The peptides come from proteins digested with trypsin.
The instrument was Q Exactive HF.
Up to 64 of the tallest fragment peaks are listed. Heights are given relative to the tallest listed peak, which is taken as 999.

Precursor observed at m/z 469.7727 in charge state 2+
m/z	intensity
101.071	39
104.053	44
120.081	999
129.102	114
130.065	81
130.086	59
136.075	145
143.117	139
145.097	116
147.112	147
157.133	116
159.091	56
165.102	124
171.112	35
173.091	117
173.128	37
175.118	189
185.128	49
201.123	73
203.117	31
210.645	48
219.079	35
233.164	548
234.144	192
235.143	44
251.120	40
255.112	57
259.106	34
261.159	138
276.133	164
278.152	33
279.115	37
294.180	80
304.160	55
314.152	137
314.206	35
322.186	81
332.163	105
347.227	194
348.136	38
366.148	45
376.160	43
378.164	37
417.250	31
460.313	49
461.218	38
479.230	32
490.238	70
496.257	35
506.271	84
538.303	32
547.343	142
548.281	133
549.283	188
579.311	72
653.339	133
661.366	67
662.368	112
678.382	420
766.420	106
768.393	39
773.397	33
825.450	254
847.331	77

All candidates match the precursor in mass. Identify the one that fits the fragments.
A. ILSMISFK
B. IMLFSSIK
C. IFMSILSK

Option: C; peptide: IFMSILSK. Count of matched b and y ions: 4 for A, 3 for B and 9 for C.

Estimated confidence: 99%
Fragment matches:
imm M 104.053
imm F 120.081
y1-H2O 129.102
y1-NH3 130.086
y1 147.112
internal SI-CO 173.128
internal SI 201.123
internal MS 219.079
a2 233.164
y2 234.144
internal FM-CO 251.120
b2 261.159
internal FM 279.115
internal MSI-H2O 314.152
internal SIL 314.206
internal MSI 332.163
y3 347.227
internal FMS-H2O 348.136
internal FMS 366.148
y4 460.313
b4-H2O 461.218
b4 479.230
y5 547.343
y6 678.382
y7 825.450